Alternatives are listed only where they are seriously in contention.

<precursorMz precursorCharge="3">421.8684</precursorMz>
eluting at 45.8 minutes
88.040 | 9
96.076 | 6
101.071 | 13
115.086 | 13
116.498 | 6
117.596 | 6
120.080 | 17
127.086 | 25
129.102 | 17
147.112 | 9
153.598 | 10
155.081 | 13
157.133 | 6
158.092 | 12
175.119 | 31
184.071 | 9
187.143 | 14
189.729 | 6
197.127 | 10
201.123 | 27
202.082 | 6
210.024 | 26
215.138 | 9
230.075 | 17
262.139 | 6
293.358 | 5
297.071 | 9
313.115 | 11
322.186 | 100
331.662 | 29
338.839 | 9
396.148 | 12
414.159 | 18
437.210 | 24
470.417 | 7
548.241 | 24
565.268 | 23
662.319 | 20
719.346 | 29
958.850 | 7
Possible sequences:
1. NDTTIGPQDFR	99%
Modifications: none
Monoisotopic mass: 1262.5891 Da
Precursor mass error: -4.5 ppm
Matched intensity: 70%
Bond coverage: 7 of 10
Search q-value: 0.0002
Organism: Nitrospira moscoviensis
Residues whose order the peaks leave open: N1-D2, T3-I5
Fragment ions:
88.04  imm D
101.07  imm Q
120.08  imm F
127.09  GP-CO internal
155.08  GP internal
158.09  y1-NH3
175.12  y1
187.14  TI-CO internal
197.13  TI-H2O internal
202.08  a2
215.14  TI internal
230.08  b2
313.12  b3-H2O
322.19  y2
331.66  y5²⁺
414.16  b4-H2O
437.21  y3
548.24  y4-NH3
565.27  y4
662.32  y5
719.35  y6

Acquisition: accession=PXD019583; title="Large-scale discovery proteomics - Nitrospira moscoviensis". Material from Nitrospira moscoviensis was analysed. The sample: run type: fraction series; strain: M-1; genome: NZ_CP011801.1; material: cells; medium: NOB mineral salts medium with nitrite; setting: membrane bioreactor, steady state; extract: soluble protein fraction, high pH reversed-phase fractionated; fraction: high pH fraction 2. Protease used: trypsin. What were the spectra measured on? Q Exactive.